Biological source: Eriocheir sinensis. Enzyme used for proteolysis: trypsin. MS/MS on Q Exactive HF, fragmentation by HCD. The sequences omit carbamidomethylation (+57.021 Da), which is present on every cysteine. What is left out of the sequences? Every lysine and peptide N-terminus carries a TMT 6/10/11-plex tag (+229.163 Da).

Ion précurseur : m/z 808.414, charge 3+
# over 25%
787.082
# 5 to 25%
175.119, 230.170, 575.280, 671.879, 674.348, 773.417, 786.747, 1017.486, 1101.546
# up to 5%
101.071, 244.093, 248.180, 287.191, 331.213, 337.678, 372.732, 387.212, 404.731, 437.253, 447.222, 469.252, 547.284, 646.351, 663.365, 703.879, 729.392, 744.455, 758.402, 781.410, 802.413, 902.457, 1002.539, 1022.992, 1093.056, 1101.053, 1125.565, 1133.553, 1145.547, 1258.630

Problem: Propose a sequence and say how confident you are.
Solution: {"GCQVVEDQLVEEM(+15.99)KER": "almost certain, 99%"}

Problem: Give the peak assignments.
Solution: 175.119: y1 | 331.213: y3++ | 404.731: y4++ | 469.252: y5++ | 703.879: y9++ | 287.191: b1 | 447.222: b2 | 575.280: b3 | 674.348: b4 | 773.417: b5 | 902.457: b6 | 1017.486: b7 | 1145.547: b8 | 1258.630: b9 | 744.455: y4-CH4SO | 372.732: y4-CH4SO++ | 437.253: y5-CH4SO++ | 1002.539: y6-CH4SO | 671.879: y9-CH4SO++ | 547.284: a3 | 646.351: a4 | 787.082: p-CH4SO+++ | 802.413: p-H2O+++ | 101.071: immonium Q | 230.170: cleaved tag

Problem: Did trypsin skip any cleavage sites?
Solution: 1: after K14.